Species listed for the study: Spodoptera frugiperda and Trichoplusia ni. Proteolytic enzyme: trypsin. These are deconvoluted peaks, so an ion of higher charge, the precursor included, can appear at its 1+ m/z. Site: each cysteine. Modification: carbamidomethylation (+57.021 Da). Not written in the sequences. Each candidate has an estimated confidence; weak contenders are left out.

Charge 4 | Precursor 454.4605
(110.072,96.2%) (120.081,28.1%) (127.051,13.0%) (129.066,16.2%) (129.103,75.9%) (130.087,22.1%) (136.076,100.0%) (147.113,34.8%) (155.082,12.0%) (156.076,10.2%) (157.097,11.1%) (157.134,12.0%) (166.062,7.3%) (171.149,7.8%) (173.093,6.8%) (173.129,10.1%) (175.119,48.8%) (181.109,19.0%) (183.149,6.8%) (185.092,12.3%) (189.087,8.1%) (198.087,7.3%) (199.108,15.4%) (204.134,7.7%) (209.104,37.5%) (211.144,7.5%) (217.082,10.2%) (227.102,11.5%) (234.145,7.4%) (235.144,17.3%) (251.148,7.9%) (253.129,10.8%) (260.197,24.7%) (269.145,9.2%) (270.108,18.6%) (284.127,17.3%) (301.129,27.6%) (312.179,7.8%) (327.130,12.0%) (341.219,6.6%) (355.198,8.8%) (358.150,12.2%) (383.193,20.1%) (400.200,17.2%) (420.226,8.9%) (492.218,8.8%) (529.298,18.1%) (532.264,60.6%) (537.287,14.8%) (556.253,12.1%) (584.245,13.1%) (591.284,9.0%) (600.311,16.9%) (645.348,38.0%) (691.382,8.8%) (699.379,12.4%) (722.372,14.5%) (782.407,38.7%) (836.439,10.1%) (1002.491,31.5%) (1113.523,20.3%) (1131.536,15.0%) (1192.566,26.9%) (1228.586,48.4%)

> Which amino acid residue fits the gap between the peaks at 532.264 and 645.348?
The two peaks differ by 113.084; this matches leucine or isoleucine (L/I), residue mass 113.084.

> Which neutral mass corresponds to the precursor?
Computed: 1813.813 Da. Method: (m/z − 1.00728) × 4.

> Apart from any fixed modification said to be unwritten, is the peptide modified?
No, none.

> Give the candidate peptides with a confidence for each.
* AGSEAGNPEGYHLGYHR: 99%

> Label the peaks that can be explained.
110.07 is Imm-H | 129.07 is b2 | 136.08 is Imm-Y | 175.12 is y1 | 189.09 is internal-SE-CO | 198.09 is b3-H2O | 199.11 is internal-PE-CO | 217.08 is internal-SE | 227.10 is internal-PE | 284.13 is internal-PEG | 301.13 is internal-YH | 312.18 is y2 | 327.13 is b4-H2O | 358.15 is internal-GYH | 383.19 is y6-NH3++ | 532.26 is y4 | 584.25 is internal-PEGYH | 645.35 is y5 | 782.41 is y6 | 1002.49 is y8 | 1113.52 is y9-H2O | 1131.54 is y9 | 1228.59 is y10

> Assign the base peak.
That's Imm-Y at m/z 136.076, in other words the immonium ion of tyrosine.

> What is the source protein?
SFRICE_015211 (SFRICE_015211, A0A2H1W4Z3, Spodoptera frugiperda), residues 32 to 48.